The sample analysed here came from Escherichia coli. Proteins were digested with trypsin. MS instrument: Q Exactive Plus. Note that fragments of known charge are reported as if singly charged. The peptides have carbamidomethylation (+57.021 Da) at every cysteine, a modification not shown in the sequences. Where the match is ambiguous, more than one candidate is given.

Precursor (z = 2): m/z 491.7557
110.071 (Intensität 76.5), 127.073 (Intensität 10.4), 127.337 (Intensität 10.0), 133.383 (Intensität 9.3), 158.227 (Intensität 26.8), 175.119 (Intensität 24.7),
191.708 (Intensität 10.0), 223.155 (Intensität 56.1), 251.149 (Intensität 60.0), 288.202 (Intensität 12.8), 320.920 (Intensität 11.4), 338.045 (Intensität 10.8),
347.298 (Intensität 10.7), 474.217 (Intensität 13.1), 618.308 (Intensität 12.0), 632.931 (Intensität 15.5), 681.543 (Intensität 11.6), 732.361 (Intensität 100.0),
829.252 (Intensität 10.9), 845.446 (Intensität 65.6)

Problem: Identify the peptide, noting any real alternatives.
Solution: HLNSGGELR, confident

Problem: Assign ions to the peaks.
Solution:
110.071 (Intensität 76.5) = Imm-H, 127.073 (Intensität 10.4) = n/a, 127.337 (Intensität 10.0) = n/a, 133.383 (Intensität 9.3) = n/a, 158.227 (Intensität 26.8) = n/a, 175.119 (Intensität 24.7) = y1,
191.708 (Intensität 10.0) = n/a, 223.155 (Intensität 56.1) = a2, 251.149 (Intensität 60.0) = b2, 288.202 (Intensität 12.8) = y2, 320.920 (Intensität 11.4) = n/a, 338.045 (Intensität 10.8) = n/a,
347.298 (Intensität 10.7) = n/a, 474.217 (Intensität 13.1) = n/a, 618.308 (Intensität 12.0) = n/a, 632.931 (Intensität 15.5) = n/a, 681.543 (Intensität 11.6) = n/a, 732.361 (Intensität 100.0) = y7,
829.252 (Intensität 10.9) = n/a, 845.446 (Intensität 65.6) = y8

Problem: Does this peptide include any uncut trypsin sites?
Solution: No missed cleavages.

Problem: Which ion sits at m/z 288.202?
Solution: At m/z 288.202: y2, corresponding to the last 2 residues (LR), charge 1+.